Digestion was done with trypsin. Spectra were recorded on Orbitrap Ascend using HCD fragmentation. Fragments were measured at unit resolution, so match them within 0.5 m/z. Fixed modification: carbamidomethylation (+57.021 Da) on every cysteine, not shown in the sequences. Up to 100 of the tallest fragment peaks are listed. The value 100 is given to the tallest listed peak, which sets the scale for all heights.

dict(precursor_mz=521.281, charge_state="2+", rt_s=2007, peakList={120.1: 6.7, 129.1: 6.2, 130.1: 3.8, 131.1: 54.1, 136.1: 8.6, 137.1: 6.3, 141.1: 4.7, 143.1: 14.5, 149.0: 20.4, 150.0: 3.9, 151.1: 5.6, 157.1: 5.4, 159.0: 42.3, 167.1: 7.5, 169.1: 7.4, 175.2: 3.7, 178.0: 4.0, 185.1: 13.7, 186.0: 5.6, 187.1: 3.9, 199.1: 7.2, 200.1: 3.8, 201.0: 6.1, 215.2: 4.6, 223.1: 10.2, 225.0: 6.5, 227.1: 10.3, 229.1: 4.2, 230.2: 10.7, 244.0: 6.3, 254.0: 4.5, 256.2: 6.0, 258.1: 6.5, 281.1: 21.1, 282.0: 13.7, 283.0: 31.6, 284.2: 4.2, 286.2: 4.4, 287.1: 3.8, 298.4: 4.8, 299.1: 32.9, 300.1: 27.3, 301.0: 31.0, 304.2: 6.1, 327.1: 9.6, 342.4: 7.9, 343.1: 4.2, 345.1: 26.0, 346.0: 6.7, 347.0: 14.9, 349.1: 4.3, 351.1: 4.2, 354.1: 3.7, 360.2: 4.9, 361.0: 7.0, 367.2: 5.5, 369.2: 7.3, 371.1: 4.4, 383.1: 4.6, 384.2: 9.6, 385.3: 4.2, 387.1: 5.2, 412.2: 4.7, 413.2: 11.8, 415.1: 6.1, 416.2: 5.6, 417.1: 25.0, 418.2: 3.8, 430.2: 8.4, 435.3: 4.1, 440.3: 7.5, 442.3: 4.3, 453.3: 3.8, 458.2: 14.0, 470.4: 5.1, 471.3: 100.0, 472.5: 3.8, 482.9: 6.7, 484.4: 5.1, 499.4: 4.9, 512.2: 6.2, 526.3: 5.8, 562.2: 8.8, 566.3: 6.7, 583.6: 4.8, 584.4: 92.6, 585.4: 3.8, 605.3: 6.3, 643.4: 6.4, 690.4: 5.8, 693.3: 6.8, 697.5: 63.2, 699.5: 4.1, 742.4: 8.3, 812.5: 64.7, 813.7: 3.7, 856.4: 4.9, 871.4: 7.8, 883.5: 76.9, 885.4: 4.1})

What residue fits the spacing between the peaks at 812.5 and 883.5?
The distance between the peaks is 71.0, which fits the residue mass of alanine (A), 71.0.

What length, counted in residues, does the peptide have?
The peptide is 10 residues long.

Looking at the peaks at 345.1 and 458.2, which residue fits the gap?
The separation is 113.1, consistent with leucine or isoleucine (L/I) at residue mass 113.1.

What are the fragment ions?
185.1 -> y1 +R(+10), 256.2 -> y2 +A, 384.2 -> y3 +Q, 471.3 -> y4 +S, 584.4 -> y5 +I, 697.5 -> y6 +L, 812.5 -> y7 +D, 883.5 -> y8 +A, 159.0 -> b2 +SA, 230.2 -> b3 +A, 345.1 -> b4 +D, 458.2 -> b5 +L, 367.2 -> y3-NH3, 453.3 -> y4-H2O, 566.3 -> y5-H2O, 141.1 -> b2-H2O, 327.1 -> b4-H2O, 440.3 -> b5-H2O, 131.1 -> a2, 430.2 -> a5, 585.4 -> y5 isotope, 813.7 -> y7 isotope

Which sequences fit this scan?
SAADLISQAR(+10) (confidence 0.99)